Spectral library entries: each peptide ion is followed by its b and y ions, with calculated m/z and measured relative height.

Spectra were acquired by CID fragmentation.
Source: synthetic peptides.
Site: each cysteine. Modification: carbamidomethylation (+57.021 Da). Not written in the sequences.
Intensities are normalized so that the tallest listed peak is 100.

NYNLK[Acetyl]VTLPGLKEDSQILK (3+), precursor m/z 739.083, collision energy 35
278.114	8	b2+
392.156	5	b3+
480.772	1	y8++
505.241	7	b4+
565.824	1	y10++
588.372	2	y5+
614.351	29	y11++
670.893	14	y12++
675.346	9	b5+
692.403	3	b12++
703.398	2	y6+
721.417	51	y13++
756.925	4	b13++
770.951	48	y14++
774.414	5	b6+
814.438	1	b14++
832.441	2	y7+
856.004	57	y15++
857.954	2	b15++
875.462	3	b7+
912.546	29	y16++
960.536	6	y8+
969.567	100	y17++
978.525	2	b17++
988.546	3	b8+
1035.068	1	b18++
1051.099	1	y18++
1227.694	3	y11+

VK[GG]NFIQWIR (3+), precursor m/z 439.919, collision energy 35
175.119	3	y1+
237.645	3	y3++
288.203	7	y2+
301.674	18	y4++
342.214	3	b2+
358.216	50	y5++
422.737	34	b6++
431.750	5	y6++
474.282	43	y3+
488.772	2	y7++
515.777	5	b7++
572.319	2	b8++
602.341	100	y4+
603.325	59	b4+
716.409	10	b5+
844.468	2	b6+

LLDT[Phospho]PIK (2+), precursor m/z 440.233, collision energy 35
147.113	5	y1+
227.175	24	b2+
260.197	2	y2+
327.149	3	y5++
342.202	3	b3+
357.250	7	y3+
383.691	5	y6++
523.216	2	b4+
538.264	3	y4+
620.269	3	b5+
653.291	100	y5+
733.353	5	b6+
766.375	14	y6+

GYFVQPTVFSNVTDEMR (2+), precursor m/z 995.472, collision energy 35
368.160	14	b3+
435.202	2	y3+
467.229	10	b4+
550.229	4	y4+
595.287	9	b5+
651.277	7	y5+
692.340	1	b6+
698.332	5	y12++
750.345	2	y6+
762.362	7	y13++
793.388	3	b7+
811.896	5	y14++
864.388	6	y7+
885.430	6	y15++
892.456	12	b8+
951.420	13	y8+
1039.525	4	b9+
1098.488	33	y9+
1126.557	2	b10+
1197.557	5	y10+
1298.604	4	y11+
1339.668	3	b12+
1395.657	100	y12+
1523.716	12	y13+
1555.743	2	b14+
1622.784	1	y14+
1815.826	1	b16+

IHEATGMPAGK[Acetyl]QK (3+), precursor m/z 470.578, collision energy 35
251.150	1	b2+
335.698	100	y6++
370.673	17	b7++
419.200	3	b8++
445.277	1	y3+
454.718	7	b9++
502.298	8	y4+
573.336	4	y5+
609.299	5	b6+
632.311	1	b12++
670.388	26	y6+
740.340	35	b7+

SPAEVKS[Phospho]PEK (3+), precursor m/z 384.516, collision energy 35
138.581	1	y2++
147.113	8	y1+
185.092	24	b2+
187.108	4	y3++
256.129	12	b3+
270.607	3	y4++
276.155	4	y2+
306.671	56	b6++
373.208	48	y3+
385.172	3	b4+
390.170	4	b7++
438.697	3	b8++
448.710	8	y7++
484.240	100	b5+
503.218	10	b9++
532.755	42	y9++
540.207	8	y4+
612.335	4	b6+
668.302	5	y5+
767.370	2	y6+